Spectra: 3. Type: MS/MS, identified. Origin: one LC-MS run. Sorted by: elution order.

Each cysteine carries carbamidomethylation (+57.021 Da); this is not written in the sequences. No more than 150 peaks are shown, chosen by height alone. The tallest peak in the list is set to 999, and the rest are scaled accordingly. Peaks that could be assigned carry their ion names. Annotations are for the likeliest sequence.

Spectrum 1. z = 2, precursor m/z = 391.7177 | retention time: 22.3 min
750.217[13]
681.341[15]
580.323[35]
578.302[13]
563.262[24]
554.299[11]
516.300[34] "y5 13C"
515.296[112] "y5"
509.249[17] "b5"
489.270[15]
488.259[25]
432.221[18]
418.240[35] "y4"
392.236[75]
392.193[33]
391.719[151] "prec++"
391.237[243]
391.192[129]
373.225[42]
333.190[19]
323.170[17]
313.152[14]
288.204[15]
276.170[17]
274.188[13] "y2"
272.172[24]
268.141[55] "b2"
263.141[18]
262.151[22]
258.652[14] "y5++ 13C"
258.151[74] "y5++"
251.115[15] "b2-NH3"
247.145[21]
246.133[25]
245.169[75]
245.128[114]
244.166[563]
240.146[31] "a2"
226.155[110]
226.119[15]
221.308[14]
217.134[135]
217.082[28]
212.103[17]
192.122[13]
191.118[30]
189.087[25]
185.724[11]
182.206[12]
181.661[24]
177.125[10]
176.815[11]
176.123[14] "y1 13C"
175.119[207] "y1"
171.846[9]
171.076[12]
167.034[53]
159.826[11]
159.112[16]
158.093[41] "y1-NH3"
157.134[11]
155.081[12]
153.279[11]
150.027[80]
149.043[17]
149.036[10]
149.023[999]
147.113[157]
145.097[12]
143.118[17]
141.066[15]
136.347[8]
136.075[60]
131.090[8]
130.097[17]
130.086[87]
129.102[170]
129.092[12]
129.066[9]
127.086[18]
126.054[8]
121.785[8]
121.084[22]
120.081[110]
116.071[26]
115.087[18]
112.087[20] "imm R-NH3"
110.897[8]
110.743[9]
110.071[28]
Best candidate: (pyro)-QRPGSVR
Estimated probability: 0.95

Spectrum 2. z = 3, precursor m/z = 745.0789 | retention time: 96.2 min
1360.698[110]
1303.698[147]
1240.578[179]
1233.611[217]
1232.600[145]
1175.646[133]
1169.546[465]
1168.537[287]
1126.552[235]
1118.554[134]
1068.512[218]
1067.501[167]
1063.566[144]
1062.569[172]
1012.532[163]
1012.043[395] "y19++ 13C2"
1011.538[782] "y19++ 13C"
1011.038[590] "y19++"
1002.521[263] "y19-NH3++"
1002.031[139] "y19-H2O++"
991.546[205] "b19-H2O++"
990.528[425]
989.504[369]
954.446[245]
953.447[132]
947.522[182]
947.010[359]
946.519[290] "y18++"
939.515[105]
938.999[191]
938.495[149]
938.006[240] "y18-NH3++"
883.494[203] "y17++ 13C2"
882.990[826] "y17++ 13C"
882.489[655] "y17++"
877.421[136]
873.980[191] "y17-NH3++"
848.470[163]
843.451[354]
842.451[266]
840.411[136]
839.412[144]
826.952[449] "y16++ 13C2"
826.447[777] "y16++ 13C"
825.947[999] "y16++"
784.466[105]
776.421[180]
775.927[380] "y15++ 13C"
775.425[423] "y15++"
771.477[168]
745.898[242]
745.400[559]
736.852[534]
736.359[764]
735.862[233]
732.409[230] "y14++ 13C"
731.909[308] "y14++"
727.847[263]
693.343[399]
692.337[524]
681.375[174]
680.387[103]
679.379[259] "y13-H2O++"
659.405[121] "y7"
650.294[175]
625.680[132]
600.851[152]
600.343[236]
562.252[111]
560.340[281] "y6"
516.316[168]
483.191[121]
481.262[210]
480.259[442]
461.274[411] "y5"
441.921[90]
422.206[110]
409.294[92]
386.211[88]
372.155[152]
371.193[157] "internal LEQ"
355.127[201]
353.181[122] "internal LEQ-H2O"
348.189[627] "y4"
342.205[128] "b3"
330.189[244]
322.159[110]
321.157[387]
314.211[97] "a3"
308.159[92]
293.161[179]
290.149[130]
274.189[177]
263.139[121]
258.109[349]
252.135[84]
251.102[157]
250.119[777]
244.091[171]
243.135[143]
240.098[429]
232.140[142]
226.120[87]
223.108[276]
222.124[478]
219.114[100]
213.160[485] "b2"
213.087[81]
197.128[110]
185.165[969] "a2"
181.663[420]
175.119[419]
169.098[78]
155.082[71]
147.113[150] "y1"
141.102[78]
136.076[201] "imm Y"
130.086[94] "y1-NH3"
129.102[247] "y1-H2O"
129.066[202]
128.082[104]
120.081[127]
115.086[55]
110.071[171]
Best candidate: VLEQLTSSTQRPYAVVLGGSK
Estimated probability: 0.99

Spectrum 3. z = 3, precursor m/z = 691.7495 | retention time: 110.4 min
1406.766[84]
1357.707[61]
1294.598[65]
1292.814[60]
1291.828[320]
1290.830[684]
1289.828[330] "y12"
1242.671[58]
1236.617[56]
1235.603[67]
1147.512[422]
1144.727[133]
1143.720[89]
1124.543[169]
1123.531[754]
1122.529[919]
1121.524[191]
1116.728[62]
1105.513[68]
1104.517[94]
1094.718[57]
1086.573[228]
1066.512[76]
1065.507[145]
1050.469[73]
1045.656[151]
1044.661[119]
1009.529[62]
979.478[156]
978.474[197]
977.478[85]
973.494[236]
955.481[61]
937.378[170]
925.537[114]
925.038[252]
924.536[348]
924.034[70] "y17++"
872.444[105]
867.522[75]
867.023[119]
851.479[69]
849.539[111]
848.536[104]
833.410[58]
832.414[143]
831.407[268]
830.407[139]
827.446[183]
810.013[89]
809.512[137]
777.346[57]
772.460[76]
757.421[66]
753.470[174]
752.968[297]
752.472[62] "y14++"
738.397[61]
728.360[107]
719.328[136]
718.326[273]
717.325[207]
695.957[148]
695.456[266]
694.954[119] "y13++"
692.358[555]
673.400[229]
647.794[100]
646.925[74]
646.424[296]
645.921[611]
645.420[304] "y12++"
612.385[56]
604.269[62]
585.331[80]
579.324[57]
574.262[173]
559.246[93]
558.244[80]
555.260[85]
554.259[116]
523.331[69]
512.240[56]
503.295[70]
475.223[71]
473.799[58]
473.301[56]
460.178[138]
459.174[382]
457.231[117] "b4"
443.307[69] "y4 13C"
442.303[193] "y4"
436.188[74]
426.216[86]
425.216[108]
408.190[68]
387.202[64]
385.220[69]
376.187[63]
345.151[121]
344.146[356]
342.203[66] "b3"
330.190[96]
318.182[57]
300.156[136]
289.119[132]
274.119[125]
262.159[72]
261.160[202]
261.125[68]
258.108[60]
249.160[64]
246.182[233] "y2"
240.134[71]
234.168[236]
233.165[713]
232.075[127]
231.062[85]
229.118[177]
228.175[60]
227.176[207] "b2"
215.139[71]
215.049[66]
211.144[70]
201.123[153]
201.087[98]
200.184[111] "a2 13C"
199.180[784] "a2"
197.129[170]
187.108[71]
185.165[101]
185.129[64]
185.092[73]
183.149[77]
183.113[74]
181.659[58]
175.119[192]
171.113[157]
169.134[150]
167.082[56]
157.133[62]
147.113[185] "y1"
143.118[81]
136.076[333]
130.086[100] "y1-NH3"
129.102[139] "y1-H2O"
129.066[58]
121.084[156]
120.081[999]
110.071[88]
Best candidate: LLDDLDVPVSVRPVLPVVK
Estimated probability: 0.90

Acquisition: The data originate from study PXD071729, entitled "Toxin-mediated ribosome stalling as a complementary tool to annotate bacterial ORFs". Organism of origin: Mycobacterium tuberculosis H37Rv. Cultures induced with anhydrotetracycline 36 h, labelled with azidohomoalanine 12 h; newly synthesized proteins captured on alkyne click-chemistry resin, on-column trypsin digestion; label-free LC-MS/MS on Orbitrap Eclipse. Cleavage enzyme: trypsin. What were the spectra measured on? Orbitrap Eclipse.